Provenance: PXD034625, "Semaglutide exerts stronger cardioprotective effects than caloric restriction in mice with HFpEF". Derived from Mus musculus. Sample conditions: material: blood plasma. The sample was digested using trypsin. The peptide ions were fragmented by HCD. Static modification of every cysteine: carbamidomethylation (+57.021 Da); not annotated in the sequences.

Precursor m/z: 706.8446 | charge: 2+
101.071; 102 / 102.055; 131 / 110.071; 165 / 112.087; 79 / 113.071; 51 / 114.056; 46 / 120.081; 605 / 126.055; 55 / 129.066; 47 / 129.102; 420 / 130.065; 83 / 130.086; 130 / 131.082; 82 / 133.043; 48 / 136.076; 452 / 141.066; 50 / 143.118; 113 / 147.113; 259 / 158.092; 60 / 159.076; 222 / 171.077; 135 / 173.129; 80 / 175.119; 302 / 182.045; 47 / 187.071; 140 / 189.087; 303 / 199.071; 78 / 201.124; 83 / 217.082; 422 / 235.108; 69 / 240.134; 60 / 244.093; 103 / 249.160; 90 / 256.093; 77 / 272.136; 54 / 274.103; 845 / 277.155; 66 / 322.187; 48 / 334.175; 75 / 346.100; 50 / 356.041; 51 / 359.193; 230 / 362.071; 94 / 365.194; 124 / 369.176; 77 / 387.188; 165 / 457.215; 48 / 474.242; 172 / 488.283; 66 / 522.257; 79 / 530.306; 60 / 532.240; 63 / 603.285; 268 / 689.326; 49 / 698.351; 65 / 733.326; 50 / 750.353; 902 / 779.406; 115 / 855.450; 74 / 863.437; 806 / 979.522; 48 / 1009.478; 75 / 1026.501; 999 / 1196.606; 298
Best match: SEGLYLFENGQR (confidence 0.99)
Elemental formula: C62H93N17O21 | Calculated monoisotopic mass: 1411.6732 Da | Matched intensity: 73% | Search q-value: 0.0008 | Measured neutral mass: 1411.675 Da | Order not fixed by the main ion series: S1-E2, N9-Q11
Assigned peaks: {"immonium Q": 101.071, "immonium E": 102.055, "immonium R-NH3": 112.087, "immonium F": 120.081, "immonium Y": 136.076, "y1-NH3": 158.092, "EG-CO internal": 159.076, "y1": 175.119, "EG internal": 187.071, "a2": 189.087, "b2-H2O": 199.071, "b2": 217.082, "EN internal": 244.093, "LY-CO internal": 249.160, "b3-H2O": 256.093, "b3": 274.103, "LY internal": 277.155, "GLY internal": 334.175, "a4": 359.193, "b4-H2O": 369.176, "b4": 387.188, "y4-NH3": 457.215, "y4": 474.242, "b5-H2O": 532.240, "y5": 603.285, "y6-NH3": 733.326, "y6": 750.353, "y7": 863.437, "y8-NH3": 1009.478, "y8": 1026.501, "y10": 1196.606}